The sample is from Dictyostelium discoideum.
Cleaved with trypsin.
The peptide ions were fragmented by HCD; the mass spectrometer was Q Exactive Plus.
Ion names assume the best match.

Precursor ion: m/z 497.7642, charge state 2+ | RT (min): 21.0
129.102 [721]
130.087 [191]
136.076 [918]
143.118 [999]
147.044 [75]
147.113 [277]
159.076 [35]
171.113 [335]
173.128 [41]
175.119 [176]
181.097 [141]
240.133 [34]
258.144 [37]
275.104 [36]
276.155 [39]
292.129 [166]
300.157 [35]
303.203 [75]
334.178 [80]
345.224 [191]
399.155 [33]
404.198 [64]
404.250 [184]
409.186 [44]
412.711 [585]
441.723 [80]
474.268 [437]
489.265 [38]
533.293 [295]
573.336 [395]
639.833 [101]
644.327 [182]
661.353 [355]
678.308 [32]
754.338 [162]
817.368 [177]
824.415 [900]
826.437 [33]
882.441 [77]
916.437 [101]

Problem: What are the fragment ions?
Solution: 147.113 = y1 +K; 303.203 = y3 +GV; 404.250 = y4 +T; 533.293 = y5 +E; 661.353 = y6 +Q; 824.415 = y7 +Y; 412.711 = y7++; 171.113 = b2 +GI; 334.178 = b3 +Y; 129.102 = y1-H2O; 130.087 = y1-NH3; 258.144 = y5-H2O++; 644.327 = y6-NH3; 404.198 = y7-NH3++; 143.118 = a2; 159.076 = int TG; 292.129 = int YQ; 136.076 = imm(Y)

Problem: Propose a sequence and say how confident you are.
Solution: GIYQETGVK [0.99]
Likely co-fragmented peptide: TKGEAGTGDVVEAVR, 3+, precursor 496.93. Ions: 175.119 = y1; 345.224 = y3; 474.268 = y4; 573.336 = y5; 817.368 = b9; 916.437 = b10